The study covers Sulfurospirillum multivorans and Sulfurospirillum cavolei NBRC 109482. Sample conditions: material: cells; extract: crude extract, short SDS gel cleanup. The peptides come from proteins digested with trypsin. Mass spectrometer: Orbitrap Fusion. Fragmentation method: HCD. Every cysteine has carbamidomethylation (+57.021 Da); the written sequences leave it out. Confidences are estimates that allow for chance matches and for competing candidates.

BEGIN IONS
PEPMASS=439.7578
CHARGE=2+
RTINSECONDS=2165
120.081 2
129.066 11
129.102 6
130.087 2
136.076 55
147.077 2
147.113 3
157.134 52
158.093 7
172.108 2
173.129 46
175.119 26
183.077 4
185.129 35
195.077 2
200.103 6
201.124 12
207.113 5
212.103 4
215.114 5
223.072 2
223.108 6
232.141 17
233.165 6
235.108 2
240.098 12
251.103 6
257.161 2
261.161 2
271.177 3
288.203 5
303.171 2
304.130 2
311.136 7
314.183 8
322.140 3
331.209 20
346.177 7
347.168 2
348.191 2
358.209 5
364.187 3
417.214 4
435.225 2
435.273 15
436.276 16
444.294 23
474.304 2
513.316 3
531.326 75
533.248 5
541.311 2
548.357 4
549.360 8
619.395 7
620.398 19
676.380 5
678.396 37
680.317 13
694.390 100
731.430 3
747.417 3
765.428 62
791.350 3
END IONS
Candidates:
- IAYSIVGR (very strong)
Mods: none
Precursor error: -1.3 ppm
Share of listed intensity explained: 73%
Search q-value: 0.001
Species: Sulfurospirillum multivorans
Observed mass: 877.501 Da
Residues the ladder does not order: none
Peak identities:
- 175.12: y1
- 232.14: y2
- 331.21: y3
- 444.29: y4
- 531.33: y5
- 694.39: y6
- 765.43: y7
- 185.13: b2
- 348.19: b3
- 435.23: b4
- 158.09: y1-NH3
- 215.11: y2-NH3
- 314.18: y3-NH3
- 513.32: y5-H2O
- 257.16: y5-H2O++
- 676.38: y6-H2O
- 747.42: y7-H2O
- 417.21: b4-H2O
- 157.13: a2
- 173.13: internal SI-CO
- 201.12: internal SI
- 207.11: internal AY-CO
- 223.11: internal YS-CO
- 235.11: internal AY
- 251.10: internal YS
- 304.13: internal AYS-H2O
- 322.14: internal AYS
- 346.18: internal YSI-H2O
- 364.19: internal YSI
- 136.08: Imm-Y